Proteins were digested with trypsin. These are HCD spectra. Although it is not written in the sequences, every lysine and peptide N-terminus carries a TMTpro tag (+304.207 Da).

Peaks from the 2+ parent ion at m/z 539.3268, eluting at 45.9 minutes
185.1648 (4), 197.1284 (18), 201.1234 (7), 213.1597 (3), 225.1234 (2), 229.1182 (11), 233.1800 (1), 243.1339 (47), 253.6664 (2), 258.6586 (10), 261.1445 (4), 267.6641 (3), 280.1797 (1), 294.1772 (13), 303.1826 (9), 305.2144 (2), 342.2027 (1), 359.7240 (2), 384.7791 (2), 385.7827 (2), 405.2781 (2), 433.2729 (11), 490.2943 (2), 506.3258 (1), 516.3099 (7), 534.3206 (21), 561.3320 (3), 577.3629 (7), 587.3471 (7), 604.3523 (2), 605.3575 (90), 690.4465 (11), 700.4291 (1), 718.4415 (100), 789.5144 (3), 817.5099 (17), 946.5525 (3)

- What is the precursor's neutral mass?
  Evaluating 2 × (m/z − 1.00728) gives 1076.639 Da.

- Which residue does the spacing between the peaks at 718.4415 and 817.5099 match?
  The peaks are 99.0684 apart, matching valine (V) with residue mass 99.0684.

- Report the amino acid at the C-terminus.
  Leucine or isoleucine, symbol L/I.

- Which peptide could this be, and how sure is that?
  1. QTALVEL (99%)

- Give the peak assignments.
  261.1445 = y2 +EL | 433.2729 = b1 +Q | 534.3206 = b2 +T | 605.3575 = b3 +A | 718.4415 = b4 +L | 817.5099 = b5 +V | 946.5525 = b6 +E | 243.1339 = y2-18 | 342.2027 = y3-18 | 516.3099 = b2-18 | 587.3471 = b3-18 | 700.4291 = b4-18 | 405.2781 = a1 | 506.3258 = a2 | 577.3629 = a3 | 690.4465 = a4 | 789.5144 = a5 | 185.1648 = internal LV-28 | 201.1234 = internal VE-28 | 213.1597 = internal LV | 229.1182 = internal VE | 305.2144 = tag ion

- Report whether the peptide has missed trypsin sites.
  No missed cleavages.